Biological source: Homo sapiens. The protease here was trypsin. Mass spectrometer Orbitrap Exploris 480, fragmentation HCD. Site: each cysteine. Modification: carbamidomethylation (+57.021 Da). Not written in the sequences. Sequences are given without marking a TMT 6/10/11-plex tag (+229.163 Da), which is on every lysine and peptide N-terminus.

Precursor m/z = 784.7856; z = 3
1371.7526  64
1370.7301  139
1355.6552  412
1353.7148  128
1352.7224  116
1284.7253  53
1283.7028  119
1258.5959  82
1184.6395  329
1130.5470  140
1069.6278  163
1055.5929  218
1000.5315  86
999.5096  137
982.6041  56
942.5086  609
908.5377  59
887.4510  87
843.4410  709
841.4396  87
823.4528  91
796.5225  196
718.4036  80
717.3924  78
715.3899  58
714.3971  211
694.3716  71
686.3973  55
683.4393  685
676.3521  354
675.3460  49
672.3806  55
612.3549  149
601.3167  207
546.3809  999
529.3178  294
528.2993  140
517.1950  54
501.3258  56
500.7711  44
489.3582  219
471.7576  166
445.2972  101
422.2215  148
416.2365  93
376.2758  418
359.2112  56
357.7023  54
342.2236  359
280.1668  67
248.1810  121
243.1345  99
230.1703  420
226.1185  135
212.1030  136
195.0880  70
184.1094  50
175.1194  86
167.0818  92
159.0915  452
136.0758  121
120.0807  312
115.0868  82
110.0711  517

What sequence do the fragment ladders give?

Precursor: m/z 784.7856; charge: 3+; neutral mass: 2351.335 Da.

y ions, from the C-terminus, starting at water plus a proton (19.018):
y1 376.2758: +357.2580 = K(+229.16)
y2 489.3582: +113.0824 = L/I
y3 546.3809: +57.0227 = G
y4 683.4393: +137.0584 = H
y5 796.5225: +113.0832 = L/I
y6 982.6041: +186.0816 = W
y7 1069.6278: +87.0237 = S
MH+ exceeds the last y ion by 1282.71, corresponding to residues left unassigned

The b ladder begins at 1.007 (a proton) and is read from the N-terminus:
b1 359.2112: +358.2039 = E with the terminal +229.16
b3 601.3167: +242.1055 = a gap that may be N + Q (this step gives no order)
b4 714.3971: +113.0804 = L/I
b5 843.4410: +129.0439 = E
b6 942.5086: +99.0676 = V
b7 1055.5929: +113.0843 = L/I
b8 1184.6395: +129.0466 = E
b9 1283.7028: +99.0633 = V
b10 1370.7301: +87.0273 = S

Partial sequence: E<gap 242.1055>LEVLEVSWLHGLK. Read L as L or I.

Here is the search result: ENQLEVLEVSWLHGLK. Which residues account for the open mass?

- NQ: calculated 242.102, observed 242.1055
Whole peptide: calculated 2351.325 Da, measured 2351.335.

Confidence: 0.99
Explained peaks: y1 376.2758, y2 489.3582, y3 546.3809, y4 683.4393, y4++ 342.2236, y5 796.5225, y6 982.6041, y7 1069.6278, b1 359.2112, b3 601.3167, b4 714.3971, b5 843.4410, b6 942.5086, b7 1055.5929, b8 1184.6395, b9 1283.7028, b10 1370.7301, b10-H2O 1352.7224, b10-NH3 1353.7148, internal HG 195.0880, internal LE 243.1345, imm(H) 110.0711, imm(W) 159.0915, tag ion 230.1703